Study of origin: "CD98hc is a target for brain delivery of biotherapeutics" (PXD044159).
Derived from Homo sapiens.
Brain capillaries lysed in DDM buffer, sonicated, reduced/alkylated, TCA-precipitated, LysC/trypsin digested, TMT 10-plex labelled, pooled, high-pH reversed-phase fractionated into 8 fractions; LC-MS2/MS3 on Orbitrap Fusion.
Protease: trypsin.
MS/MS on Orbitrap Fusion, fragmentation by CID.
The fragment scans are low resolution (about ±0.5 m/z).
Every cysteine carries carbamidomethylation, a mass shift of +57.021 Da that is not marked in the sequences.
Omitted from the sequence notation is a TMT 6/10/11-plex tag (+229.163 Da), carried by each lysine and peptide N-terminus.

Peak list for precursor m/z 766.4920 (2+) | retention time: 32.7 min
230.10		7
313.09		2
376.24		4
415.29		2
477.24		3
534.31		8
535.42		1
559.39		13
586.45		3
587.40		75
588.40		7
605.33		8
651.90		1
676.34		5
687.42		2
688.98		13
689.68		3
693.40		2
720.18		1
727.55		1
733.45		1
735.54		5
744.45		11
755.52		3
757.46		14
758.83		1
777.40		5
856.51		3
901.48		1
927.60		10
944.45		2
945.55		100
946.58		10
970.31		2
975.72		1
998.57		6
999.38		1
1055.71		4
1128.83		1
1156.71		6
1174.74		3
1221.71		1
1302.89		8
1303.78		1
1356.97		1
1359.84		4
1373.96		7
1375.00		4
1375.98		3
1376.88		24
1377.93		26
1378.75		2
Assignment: KPATAAGTK (0.99)
Modified residues: only the fixed ones | Calculated monoisotopic mass: 1530.9702 Da | Intensity explained: 64% | Cleavages seen: 7 of 8 | Protein: Histone H1.3 (H1-3, P16402)
Identified fragments: y(1) at 376.24, y(2) at 477.24, y(3) at 534.31, y(4) at 605.33, y(5) at 676.34, y(6) at 777.40, y(8) at 945.55, b(1) at 587.40, b(3) at 755.52, b(4) at 856.51, b(5) at 927.60, b(6) at 998.57, b(7) at 1055.71, b(8) at 1156.71, a(1) at 559.39, precursor-H2O++ at 757.46, y(3) 13C at 535.42, y(8) 13C at 946.58, b(6) 13C at 999.38